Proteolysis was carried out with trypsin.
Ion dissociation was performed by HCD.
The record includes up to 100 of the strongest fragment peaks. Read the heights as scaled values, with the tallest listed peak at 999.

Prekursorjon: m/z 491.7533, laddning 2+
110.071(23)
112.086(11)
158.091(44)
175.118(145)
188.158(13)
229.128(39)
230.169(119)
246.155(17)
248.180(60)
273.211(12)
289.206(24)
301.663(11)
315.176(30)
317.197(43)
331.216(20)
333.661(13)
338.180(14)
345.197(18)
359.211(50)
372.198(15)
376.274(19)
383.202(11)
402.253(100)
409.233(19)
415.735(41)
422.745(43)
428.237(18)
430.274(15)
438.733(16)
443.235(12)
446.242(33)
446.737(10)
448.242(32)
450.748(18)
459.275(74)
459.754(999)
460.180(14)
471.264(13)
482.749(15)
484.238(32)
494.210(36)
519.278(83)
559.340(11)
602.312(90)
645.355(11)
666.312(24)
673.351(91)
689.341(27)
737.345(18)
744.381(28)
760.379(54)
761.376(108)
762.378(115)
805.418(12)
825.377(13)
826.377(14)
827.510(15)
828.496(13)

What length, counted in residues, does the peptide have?
It has 7 residues.

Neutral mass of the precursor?
First m/z − 1.00728, then × 2: 981.492 Da.

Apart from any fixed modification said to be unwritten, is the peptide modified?
Yes, record a TMT 6/10/11-plex tag on the N-terminus and oxidation on M4.

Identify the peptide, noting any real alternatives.
[+229.1629]-SMAM[+15.9949]AAR - secure, 98%

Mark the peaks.
imm(R-NH3) at 112.09 | y1-NH3 at 158.09 | y1 at 175.12 | y2-NH3 at 229.13 | whole tag at 230.17 | y2 at 246.16 | a1 at 289.21 | b1 at 317.20 | b2 at 448.24 | precursor-CH4SO(2+) at 459.75 | y5-CH4SO at 471.26 | precursor-H2O(2+) at 482.75 | b3 at 519.28 | b4-CH4SO at 602.31 | b4 at 666.31 | b5-CH4SO at 673.35 | b5 at 737.35

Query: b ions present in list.
b1, b2, b3, b4 and b5.

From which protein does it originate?
Myosin-9 (Myh9, Q8VDD5, Mus musculus), residues 1606 to 1612.